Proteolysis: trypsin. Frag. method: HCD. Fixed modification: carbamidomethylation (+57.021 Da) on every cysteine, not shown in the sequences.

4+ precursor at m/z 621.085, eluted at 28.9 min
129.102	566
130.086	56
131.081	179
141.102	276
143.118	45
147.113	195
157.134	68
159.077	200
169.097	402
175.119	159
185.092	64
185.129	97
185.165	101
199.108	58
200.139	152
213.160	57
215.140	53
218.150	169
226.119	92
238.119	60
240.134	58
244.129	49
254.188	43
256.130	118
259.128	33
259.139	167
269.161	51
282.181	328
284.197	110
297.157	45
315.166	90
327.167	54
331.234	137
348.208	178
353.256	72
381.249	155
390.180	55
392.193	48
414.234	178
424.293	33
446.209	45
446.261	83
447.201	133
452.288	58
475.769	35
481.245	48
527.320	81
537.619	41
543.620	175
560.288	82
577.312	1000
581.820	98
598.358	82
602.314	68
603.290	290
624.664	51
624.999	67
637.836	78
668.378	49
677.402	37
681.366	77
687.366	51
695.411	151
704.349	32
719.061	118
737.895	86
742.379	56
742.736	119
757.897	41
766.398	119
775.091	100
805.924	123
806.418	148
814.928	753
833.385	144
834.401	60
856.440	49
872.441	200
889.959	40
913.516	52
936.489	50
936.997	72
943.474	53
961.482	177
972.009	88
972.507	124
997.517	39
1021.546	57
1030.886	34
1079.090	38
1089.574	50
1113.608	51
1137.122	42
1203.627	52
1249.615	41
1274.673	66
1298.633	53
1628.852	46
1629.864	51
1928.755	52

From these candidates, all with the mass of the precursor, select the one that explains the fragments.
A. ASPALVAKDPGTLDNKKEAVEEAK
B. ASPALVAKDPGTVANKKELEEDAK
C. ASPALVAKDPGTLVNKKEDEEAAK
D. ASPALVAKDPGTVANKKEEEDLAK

Answer: D

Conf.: very strong
Fragment assignments: 814.928 = y15^2, 129.102 = y1-18, 282.181 = internal-PAL, 872.441 = y16^2, 159.077 = b2, 147.113 = y1, 131.081 = a2, 414.234 = internal-VAKD, 961.482 = y8, 543.620 = y15^3, 218.150 = y2, 381.249 = internal-PALV, 200.139 = y2-18, 806.418 = y15-17^2, 833.385 = y7, 331.234 = y3, 972.507 = y18^2 iso1, 805.924 = y15-18^2, 766.398 = y14^2, 742.736 = y21^3, 719.061 = y20^3, 256.130 = b3, 284.197 = internal-ALV, 775.091 = y22^3, 315.166 = internal-AKD, 972.009 = y18^2, 737.895 = y13^2, 446.261 = y4, 637.836 = y11^2, 681.366 = y19^3, 936.997 = y17^2 iso1, 602.314 = y10^2, 624.999 = y17^3 iso1, 1274.673 = y11, 238.119 = b3-18, 452.288 = internal-PALVA, 1021.546 = y19^2, 130.086 = y1-17, 327.167 = b4, 943.474 = y8-18, 1203.627 = y10, 687.366 = y12^2, 1113.608 = y21^2, 624.664 = y17^3, 1629.864 = y15 iso1, 936.489 = y17^2, 1089.574 = y9, 481.245 = y8^2, 1628.852 = y15, 757.897 = y14-17^2, 475.769 = b10^2, 704.349 = y6